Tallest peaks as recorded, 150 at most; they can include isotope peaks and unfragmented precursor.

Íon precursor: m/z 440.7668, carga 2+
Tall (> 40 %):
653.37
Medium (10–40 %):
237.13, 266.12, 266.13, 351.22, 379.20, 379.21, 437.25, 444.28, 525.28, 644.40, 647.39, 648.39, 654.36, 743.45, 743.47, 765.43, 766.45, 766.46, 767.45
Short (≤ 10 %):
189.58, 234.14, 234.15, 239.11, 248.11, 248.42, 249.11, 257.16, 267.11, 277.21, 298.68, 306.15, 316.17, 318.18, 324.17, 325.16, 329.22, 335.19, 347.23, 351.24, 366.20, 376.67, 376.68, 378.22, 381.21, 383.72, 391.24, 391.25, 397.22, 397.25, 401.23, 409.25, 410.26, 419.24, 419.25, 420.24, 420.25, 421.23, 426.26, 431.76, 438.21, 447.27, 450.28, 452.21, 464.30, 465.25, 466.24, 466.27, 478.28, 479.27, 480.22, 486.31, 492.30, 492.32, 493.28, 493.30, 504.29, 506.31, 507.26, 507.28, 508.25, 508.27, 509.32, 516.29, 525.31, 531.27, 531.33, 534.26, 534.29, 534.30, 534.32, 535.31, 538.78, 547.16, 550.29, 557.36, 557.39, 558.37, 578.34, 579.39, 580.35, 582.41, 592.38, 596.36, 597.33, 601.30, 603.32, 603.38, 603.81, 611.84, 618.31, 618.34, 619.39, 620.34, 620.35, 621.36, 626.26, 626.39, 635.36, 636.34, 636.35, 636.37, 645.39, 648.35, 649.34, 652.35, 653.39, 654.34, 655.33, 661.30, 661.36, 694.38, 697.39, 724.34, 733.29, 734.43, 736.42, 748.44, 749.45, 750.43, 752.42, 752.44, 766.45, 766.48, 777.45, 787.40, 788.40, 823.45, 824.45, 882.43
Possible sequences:
#1 HVSLPISK - 0.99
Mods: none
Calculated monoisotopic mass: 879.5178 Da
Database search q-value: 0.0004
Marked peaks:
234.14 y2
347.23 y3
444.28 y4
557.36 y5
644.40 y6
743.47 y7
237.13 b2
324.17 b3
437.25 b4
534.30 b5
647.39 b6
734.43 b7
329.22 y3-H2O
426.26 y4-H2O
626.39 y6-H2O
419.24 b4-H2O
516.29 b5-H2O
506.31 a5
619.39 a6
431.76 parent-H2O++
397.25 VSLP internal
420.24 b4-H2O iso1
648.39 b6 iso1

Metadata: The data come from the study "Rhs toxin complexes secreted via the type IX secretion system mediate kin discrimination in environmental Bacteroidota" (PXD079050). Species sampled: Chryseobacterium nematophagum. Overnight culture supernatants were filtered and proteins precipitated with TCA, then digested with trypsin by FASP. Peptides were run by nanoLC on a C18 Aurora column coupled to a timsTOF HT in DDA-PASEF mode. Conditions of this sample: material: culture supernatant (secreted proteins); genotype: wild type; time: overnight culture; extract: TCA precipitation. Enzymatic digestion was performed using trypsin. The experiment used timsTOF HT as its mass spectrometer.